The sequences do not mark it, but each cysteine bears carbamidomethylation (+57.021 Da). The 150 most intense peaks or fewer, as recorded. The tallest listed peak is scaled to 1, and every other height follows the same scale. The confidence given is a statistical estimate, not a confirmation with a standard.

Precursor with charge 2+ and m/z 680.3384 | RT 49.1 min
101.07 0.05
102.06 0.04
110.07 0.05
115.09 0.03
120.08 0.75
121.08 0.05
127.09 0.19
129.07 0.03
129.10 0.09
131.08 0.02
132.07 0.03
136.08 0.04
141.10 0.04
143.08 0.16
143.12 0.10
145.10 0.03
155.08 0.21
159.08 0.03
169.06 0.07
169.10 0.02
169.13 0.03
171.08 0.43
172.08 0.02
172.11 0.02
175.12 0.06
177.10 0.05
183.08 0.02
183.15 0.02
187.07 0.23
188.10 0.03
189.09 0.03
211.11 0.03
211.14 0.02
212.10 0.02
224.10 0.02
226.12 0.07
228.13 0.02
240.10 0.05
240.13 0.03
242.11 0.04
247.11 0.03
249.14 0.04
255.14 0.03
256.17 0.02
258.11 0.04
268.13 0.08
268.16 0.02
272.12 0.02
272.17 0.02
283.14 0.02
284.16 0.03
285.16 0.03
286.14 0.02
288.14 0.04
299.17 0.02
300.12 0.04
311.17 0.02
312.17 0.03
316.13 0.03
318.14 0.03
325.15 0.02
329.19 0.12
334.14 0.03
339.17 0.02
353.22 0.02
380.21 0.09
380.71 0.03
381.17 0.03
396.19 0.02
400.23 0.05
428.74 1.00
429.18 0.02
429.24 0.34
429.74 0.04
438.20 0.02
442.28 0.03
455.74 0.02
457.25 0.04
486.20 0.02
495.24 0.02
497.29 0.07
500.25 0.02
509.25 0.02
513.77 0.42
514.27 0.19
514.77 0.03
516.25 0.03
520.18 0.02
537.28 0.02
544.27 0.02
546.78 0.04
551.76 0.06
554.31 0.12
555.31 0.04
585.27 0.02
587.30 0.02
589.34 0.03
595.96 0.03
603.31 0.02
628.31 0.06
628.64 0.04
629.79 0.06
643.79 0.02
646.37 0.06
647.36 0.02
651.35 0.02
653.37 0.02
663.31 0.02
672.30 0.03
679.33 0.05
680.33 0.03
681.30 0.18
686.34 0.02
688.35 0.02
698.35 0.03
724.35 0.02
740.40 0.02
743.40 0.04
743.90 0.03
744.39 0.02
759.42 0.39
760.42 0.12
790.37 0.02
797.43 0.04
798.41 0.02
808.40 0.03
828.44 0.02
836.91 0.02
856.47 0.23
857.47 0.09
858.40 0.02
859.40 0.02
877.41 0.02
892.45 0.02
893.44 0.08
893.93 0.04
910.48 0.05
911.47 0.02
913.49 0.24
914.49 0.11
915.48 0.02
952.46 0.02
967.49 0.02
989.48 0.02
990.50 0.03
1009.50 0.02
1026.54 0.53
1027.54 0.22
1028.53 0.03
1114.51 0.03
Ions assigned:
175.12	y1 +R
272.17	y2 +P
329.19	y3 +G
442.28	y4 +I
589.34	y5 +F
646.37	y6 +G
759.42	y7 +P(ox)
380.21	y7^2
856.47	y8 +P
428.74	y8^2
913.49	y9 +G
457.25	y9^2
1026.54	y10 +P(ox)
513.77	y10^2
587.30	y11^2 +F
187.07	b2 +EG
334.14	b3 +F
255.14	y2-NH3
312.17	y3-NH3
1009.50	y10-NH3
169.06	b2-H2O
316.13	b3-H2O
429.18	b4-H2O
486.20	b5-H2O
102.06	a1
159.08	a2
127.09	GP-CO internal
143.08	P(ox)G-CO internal
155.08	GP internal
171.08	P(ox)G internal
211.11	PP(ox) internal
268.13	P(ox)GP internal
268.16	IGP internal
318.14	GFP(ox) internal
325.15	GPP(ox)G internal
381.17	P(ox)GPP(ox) internal
585.27	P(ox)GPP(ox)GF internal
120.08	imm(F)
121.08	imm(F)+i
172.08	P(ox)G internal+i
380.71	y7^2+i
429.24	y8^2+i
429.74	y8^2+2i
514.27	y10^2+i
514.77	y10^2+2i
760.42	y7+i
857.47	y8+i
914.49	y9+i
1027.54	y10+i
1028.53	y10+2i
Candidate: EGFP(ox)GPP(ox)GFIGPR [fairly confident]
Mods: oxidation on P4 and oxidation on P7
Elemental formula: C63H90N16O18
Monoisotopic mass: 1358.6619 Da
Intensity explained: 68%
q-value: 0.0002
Observed mass: 1358.662 Da
Order taken from the database: E1-G2

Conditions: The sample was obtained from Homo sapiens. Experimental condition: material: dermis (de-epithelialized skin); extract: 4 M guanidine hydrochloride (integral ECM fraction). Peptides were generated by digestion with trypsin. Which instrument? Q Exactive.